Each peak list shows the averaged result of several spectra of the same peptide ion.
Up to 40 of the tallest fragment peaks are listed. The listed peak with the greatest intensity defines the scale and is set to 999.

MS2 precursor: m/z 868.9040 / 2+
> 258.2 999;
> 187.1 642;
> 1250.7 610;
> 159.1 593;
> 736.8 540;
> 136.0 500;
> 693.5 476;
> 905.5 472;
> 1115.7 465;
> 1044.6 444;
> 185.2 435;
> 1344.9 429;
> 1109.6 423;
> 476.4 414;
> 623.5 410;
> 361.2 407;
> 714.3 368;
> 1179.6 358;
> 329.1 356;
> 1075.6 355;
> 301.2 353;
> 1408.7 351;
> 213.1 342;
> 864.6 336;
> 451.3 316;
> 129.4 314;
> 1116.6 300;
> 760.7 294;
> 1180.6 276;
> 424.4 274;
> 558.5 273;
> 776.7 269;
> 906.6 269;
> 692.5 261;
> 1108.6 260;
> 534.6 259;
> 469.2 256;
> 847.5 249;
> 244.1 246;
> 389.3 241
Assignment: DAAAGTAADEQLM[+15.9949]DTLK 0.99
Mods: oxidation on M13; Calculated monoisotopic mass: 1735.7934 Da; Cleavages seen: 9 of 16
Peak assignments:
* 476.4 = y4
* 623.5 = y5
* 864.6 = y7
* 1108.6 = y9
* 1179.6 = y10
* 1250.7 = y11
* 1408.7 = y13
* 187.1 = b2
* 258.2 = b3
* 329.1 = b4
* 558.5 = b7
* 847.5 = y7-NH3
* 469.2 = b6-H2O
* 159.1 = a2
* 301.2 = a4
* 1180.6 = y10 iso1

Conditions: Taxon: Zea mays. The experiment used HCD for fragmentation. Expect fragment mass errors of up to 0.5 m/z.